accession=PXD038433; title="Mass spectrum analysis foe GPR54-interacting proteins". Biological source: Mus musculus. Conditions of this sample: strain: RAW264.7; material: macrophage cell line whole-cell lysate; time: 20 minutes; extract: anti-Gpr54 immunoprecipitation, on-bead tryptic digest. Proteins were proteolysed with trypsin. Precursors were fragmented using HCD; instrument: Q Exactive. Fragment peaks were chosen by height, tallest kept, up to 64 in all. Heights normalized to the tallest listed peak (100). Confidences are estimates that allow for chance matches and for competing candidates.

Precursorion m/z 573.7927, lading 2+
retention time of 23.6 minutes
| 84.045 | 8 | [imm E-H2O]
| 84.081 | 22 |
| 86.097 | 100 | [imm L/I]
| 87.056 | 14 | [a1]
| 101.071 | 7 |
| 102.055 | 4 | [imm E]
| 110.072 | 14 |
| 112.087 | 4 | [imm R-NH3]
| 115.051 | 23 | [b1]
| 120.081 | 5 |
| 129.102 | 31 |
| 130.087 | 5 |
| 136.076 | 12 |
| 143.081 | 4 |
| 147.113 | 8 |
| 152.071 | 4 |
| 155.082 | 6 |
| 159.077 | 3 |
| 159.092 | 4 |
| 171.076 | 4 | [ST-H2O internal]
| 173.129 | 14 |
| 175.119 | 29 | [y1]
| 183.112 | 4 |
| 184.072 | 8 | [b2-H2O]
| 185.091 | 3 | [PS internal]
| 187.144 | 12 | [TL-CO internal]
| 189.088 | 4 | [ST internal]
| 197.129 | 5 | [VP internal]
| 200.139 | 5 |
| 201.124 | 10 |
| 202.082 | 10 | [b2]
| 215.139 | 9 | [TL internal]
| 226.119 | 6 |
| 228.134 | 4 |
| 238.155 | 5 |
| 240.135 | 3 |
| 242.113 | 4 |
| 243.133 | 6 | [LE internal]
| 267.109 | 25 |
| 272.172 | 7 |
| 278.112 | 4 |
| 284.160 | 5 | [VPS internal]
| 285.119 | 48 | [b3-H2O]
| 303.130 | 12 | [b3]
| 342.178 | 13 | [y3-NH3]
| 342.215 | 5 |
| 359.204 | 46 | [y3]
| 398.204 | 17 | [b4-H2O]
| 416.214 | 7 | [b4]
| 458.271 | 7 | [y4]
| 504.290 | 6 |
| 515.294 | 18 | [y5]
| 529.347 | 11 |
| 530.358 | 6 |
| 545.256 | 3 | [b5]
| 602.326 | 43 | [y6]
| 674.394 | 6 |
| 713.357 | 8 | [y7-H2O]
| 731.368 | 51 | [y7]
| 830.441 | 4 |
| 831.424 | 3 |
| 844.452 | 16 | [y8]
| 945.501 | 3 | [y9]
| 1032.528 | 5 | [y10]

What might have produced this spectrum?
[Carbamyl]-ASTLESGVPSR, 90%

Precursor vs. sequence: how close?
The error is +2.8 ppm relative to the theoretical m/z of 573.7911.

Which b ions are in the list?
b1, b2, b3, b4 and b5.